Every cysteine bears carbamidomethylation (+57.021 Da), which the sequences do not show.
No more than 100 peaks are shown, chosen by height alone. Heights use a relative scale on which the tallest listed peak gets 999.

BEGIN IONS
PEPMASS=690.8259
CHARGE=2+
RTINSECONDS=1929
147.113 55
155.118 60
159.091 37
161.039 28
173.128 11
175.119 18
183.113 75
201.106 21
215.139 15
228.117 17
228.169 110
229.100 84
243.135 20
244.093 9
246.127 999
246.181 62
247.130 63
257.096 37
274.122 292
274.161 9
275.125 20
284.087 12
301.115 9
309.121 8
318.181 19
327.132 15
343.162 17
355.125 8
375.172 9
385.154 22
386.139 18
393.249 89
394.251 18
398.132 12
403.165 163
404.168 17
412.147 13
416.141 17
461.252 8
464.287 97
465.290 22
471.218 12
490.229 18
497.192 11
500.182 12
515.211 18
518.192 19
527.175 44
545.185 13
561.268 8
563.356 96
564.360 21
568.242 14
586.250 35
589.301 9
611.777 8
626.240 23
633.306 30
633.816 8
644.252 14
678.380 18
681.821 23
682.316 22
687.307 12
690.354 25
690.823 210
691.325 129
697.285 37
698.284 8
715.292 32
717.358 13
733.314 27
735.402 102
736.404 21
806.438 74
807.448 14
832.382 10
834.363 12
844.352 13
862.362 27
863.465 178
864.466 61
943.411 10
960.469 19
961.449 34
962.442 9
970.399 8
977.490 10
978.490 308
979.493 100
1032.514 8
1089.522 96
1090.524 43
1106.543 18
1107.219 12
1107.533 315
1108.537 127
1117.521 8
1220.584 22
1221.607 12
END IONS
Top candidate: CLEN[Deamidated]GAGDVAFVK - 0.99
Modified residues: deamidation on N4; Precursor mass error: -1.4 ppm; Explained intensity: 78%; Backbone bonds with an ion: 11 of 12; Protein: Lactotransferrin (LTF, O77811); Position in protein: 204-216; Measured neutral mass: 1379.637 Da; Order not shown by the fragments: C1-L2
Assignments:
y1	147.113
int(LE-28)	215.139
y2-18	228.169
int(LE)	243.135
int(N[Deamidated]GA)	244.093
a2	246.127
y2	246.181
a2 isotope	247.130
b2	274.122
b2 isotope	275.125
int(N[Deamidated]GAG)	301.115
int(VAF)	318.181
int(AGDV)	343.162
a3	375.172
b3-18	385.154
y3	393.249
y3 isotope	394.251
b3	403.165
b3 isotope	404.168
y4	464.287
y4 isotope	465.290
b4-18	500.182
b4	518.192
y5	563.356
y5 isotope	564.360
y6	678.380
precursor-18^2	681.821
precursor^2	690.823
precursor^2 isotope	691.325
y7	735.402
y7 isotope	736.404
y8	806.438
y8 isotope	807.448
y9	863.465
y9 isotope	864.466
b10-18	970.399
y10	978.490
y10 isotope	979.493
y11-18	1089.522
y11-18 isotope	1090.524
y11	1107.533
y11 isotope	1108.537

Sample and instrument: Sample organism: Equus caballus. Experimental condition: material: spermatozoa (semen pellet). The proteins were cleaved with trypsin. Instrument: Q Exactive HF (fragmentation by HCD).